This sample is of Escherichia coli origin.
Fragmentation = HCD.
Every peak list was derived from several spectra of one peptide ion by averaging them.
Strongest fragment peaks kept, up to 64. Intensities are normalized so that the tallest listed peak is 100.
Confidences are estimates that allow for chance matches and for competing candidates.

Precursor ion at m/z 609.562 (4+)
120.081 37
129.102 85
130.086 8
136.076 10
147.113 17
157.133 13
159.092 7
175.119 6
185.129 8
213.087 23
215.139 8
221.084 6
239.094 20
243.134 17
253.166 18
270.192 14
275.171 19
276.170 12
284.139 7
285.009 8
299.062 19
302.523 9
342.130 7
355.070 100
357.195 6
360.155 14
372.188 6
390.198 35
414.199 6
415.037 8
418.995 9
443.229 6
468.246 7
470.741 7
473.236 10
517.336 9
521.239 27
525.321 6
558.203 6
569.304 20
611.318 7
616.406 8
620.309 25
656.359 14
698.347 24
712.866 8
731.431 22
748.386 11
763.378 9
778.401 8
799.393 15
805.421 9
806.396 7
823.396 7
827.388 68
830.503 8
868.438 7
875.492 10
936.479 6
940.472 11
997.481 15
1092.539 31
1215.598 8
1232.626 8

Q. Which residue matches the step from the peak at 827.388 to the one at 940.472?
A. Taking the difference yields 113.084, in agreement with leucine or isoleucine (L/I), residue mass 113.084.

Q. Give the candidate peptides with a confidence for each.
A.
#1 IRPSDEELAGFKPDFIVMN(deam)GAK	firm, 99%

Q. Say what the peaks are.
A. 120.081 = immonium F, 129.102 = y1-H2O, 130.086 = y1-NH3, 147.113 = y1, 157.133 = internal-LA-CO, 175.119 = b3-H2O 2+, 185.129 = internal-LA, 213.087 = internal-PD, 215.139 = internal-EL-CO, 243.134 = internal-EL, 253.166 = b2-NH3, 270.192 = b2, 275.171 = y3, 276.170 = internal-FK, 360.155 = internal-PDF, 372.188 = y4-H2O, 390.198 = y4, 414.199 = b7 2+, 470.741 = b8 2+, 473.236 = internal-PDFI, 521.239 = y5, 558.203 = internal-PSDEE, 569.304 = b5, 620.309 = y6, 698.347 = b6, 712.866 = y13 2+, 748.386 = y14 2+, 799.393 = a7, 827.388 = b7, 940.472 = b8, 1092.539 = y10, 1215.598 = b11